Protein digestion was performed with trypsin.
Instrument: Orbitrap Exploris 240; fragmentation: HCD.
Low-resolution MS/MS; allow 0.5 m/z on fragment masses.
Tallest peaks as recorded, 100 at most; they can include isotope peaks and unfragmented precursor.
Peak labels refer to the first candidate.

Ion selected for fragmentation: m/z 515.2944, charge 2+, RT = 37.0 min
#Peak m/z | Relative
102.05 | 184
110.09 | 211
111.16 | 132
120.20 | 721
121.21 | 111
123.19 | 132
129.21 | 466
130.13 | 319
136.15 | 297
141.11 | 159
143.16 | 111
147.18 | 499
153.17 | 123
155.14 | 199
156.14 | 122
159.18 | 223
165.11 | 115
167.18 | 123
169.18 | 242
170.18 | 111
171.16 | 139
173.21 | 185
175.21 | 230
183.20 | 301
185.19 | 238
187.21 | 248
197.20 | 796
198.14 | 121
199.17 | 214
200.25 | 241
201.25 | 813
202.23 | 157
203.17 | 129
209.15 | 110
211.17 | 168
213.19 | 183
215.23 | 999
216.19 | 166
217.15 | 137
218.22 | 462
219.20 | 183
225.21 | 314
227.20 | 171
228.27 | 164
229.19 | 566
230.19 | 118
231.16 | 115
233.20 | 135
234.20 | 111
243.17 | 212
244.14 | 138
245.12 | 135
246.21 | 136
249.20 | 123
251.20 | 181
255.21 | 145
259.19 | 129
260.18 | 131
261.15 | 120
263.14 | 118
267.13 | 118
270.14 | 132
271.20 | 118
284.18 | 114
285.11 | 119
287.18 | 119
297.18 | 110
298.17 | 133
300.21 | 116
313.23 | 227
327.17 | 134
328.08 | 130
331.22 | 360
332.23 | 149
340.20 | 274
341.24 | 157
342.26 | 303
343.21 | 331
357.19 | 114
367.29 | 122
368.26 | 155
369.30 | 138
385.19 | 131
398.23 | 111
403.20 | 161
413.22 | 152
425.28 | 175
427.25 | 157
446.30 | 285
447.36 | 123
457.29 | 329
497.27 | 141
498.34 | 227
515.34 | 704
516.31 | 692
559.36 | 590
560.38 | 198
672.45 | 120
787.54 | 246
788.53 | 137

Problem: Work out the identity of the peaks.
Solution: 147.18 -> y1+ +K, 218.22 -> y2+ +A, 331.22 -> y3+ +I, 446.30 -> y4+ +D, 559.36 -> y5+ +I, 672.45 -> y6+ +I, 787.54 -> y7+ +D, 243.17 -> b2+ +EL, 129.21 -> y1-H2O+, 313.23 -> y3-H2O+, 225.21 -> b2-H2O+, 340.20 -> b3-H2O+, 102.05 -> a1+, 215.23 -> a2+, 560.38 -> y5+ 13C, 788.53 -> y7+ 13C

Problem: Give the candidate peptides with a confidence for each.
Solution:
1) ELDIIDIAK [0.99]

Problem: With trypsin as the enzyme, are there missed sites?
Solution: None present.

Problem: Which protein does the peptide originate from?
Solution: ADP-ribosylhydrolase ARH3 (LOC411423, A0A7M7MMC9), residues 82 to 90.

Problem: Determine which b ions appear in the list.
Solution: b2.

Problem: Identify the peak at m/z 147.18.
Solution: The peak at m/z 147.18 is y1+: the last residue (K), charge 1+.